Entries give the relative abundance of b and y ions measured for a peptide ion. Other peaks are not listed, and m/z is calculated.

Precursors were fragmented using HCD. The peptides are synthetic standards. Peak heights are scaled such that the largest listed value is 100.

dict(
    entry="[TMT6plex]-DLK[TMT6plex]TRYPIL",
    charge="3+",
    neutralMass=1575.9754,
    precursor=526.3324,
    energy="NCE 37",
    mz_array=[132.102,245.186,342.239,345.197,408.273,458.281,458.797,505.302,536.848,560.358,616.900,661.403,723.448,762.451],
    intensity_array=[24,8,27,67,100,20,35,10,24,18,49,10,6,6],
    ion=["y_1","y_2","y_3","b_1","b_3^2+","b_2","b_4^2+","y_4","b_5^2+","y_7^2+","y_8^2+","y_5","b_8^2+","y_6"]
)

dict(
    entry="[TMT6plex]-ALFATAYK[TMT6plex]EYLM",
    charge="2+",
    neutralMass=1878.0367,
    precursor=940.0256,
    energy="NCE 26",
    mz_array=[301.207,414.291,561.360,632.397,662.905,727.426,733.445,804.482,808.958,865.500,912.506,967.545,1075.570,1146.607,1247.654,1318.691,1465.760,1578.844],
    intensity_array=[21,29,26,19,17,45,11,14,65,100,13,8,10,7,7,9,6,3],
    ion=["b_1","b_2","b_3","b_4","b_8^2+","b_9^2+","b_5","b_6","b_10^2+","b_11^2+","y_5","b_7","y_6","y_7","y_8","y_9","y_10","y_11"]
)

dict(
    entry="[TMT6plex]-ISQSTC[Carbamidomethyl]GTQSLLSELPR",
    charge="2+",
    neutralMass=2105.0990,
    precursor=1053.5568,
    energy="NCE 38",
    mz_array=[175.119,272.172,343.254,385.256,430.286,514.298,558.345,601.330,645.377,714.414,746.425,827.499,906.455,914.531,963.477,1042.589,1064.524,1143.637,1192.583,1200.658,1279.615,1360.689,1392.699,1505.783,1548.769,1676.827,1721.858,1763.859,1931.995],
    intensity_array=[25,58,100,65,48,9,46,28,33,16,25,9,18,15,11,11,17,7,10,18,8,12,8,3,10,4,4,14,2],
    ion=["y_1","y_2","b_1","y_3","b_2","y_4","b_3","y_5","b_4","y_6","b_5","y_7","b_6","y_8","b_7","y_9","b_8","y_10","b_9","y_11","b_10","y_12","b_11","b_12","y_14","y_15","b_14","y_16","b_16"]
)

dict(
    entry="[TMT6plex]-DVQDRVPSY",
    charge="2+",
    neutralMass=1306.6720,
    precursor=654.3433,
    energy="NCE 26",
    mz_array=[182.081,269.113,345.197,366.166,422.230,444.266,465.234,471.764,520.290,563.806,572.324,621.336,687.351,736.362,843.452,864.421,942.521,963.489],
    intensity_array=[3,9,43,77,81,17,10,61,11,29,19,90,100,9,7,16,12,43],
    ion=["y_1","y_2","b_1","y_3","b_5^2+","b_2","y_4","b_6^2+","b_7^2+","b_8^2+","b_3","y_5","b_4","y_6","b_5","y_7","b_6","y_8"]
)

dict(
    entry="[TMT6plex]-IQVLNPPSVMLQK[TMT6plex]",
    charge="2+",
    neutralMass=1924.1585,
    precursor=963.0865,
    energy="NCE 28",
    mz_array=[343.254,376.276,471.313,504.334,564.836,570.381,617.418,683.465,748.459,797.508,847.527,894.561,1031.612,1128.665,1177.714,1242.708,1308.755,1355.792,1421.839,1454.860,1549.897,1582.919],
    intensity_array=[19,13,20,7,11,30,5,37,8,100,2,6,13,87,2,23,3,14,2,5,2,5],
    ion=["b_1","y_1","b_2","y_2","y_8^2+","b_3","y_3","b_4","y_4","b_5","y_5","b_6","y_7","y_8","b_9","y_9","b_10","y_10","b_11","y_11","b_12","y_12"]
)

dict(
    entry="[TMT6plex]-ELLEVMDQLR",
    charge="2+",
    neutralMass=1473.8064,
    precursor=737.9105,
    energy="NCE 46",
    mz_array=[175.119,288.203,359.213,416.262,472.297,531.289,585.381,662.329,714.424,761.397,813.492,890.440,944.532,1003.524,1059.559,1116.608],
    intensity_array=[81,12,100,65,69,8,51,5,98,13,25,5,3,5,9,7],
    ion=["y_1","y_2","b_1","y_3","b_2","y_4","b_3","y_5","b_4","y_6","b_5","y_7","b_6","y_8","b_7","y_9"]
)

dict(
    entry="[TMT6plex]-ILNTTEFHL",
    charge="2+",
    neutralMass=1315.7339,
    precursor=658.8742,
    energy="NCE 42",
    mz_array=[132.102,269.161,343.254,416.229,456.338,545.272,570.381,646.320,671.429,772.477,901.519,1048.588],
    intensity_array=[1,100,77,8,56,2,54,1,38,40,75,11],
    ion=["y_1","y_2","b_1","y_3","b_2","y_4","b_3","y_5","b_4","b_5","b_6","b_7"]
)

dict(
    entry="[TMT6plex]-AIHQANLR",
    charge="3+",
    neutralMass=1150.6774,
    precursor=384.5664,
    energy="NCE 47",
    mz_array=[175.119,276.179,288.203,301.207,340.208,402.246,414.291,473.283,551.350,601.342],
    intensity_array=[26,2,4,100,1,4,32,8,3,4],
    ion=["y_1","b_3^2+","y_2","b_1","b_4^2+","y_3","b_2","y_4","b_3","y_5"]
)

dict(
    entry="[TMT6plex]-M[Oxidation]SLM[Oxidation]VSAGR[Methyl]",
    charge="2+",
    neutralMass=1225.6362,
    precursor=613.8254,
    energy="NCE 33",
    mz_array=[189.135,246.156,317.193,377.206,404.225,464.238,503.294,577.322,650.329,724.357,763.413,823.426,850.445,981.495,1038.516],
    intensity_array=[100,6,15,41,15,14,20,29,9,12,28,7,26,10,11],
    ion=["y_1","y_2","y_3","b_1","y_4","b_2","y_5","b_3","y_6","b_4","y_7","b_5","y_8","b_7","b_8"]
)

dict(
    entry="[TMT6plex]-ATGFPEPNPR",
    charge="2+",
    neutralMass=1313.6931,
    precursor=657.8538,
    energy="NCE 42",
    mz_array=[175.119,272.172,301.207,386.215,402.255,459.276,483.267,606.345,612.310,703.398,709.363,832.440,856.431,913.453,1014.500,1043.536],
    intensity_array=[18,37,29,3,17,45,100,86,2,4,19,33,4,9,12,5],
    ion=["y_1","y_2","b_1","y_3","b_2","b_3","y_4","b_4","y_5","b_5","y_6","b_6","y_7","y_8","y_9","b_8"]
)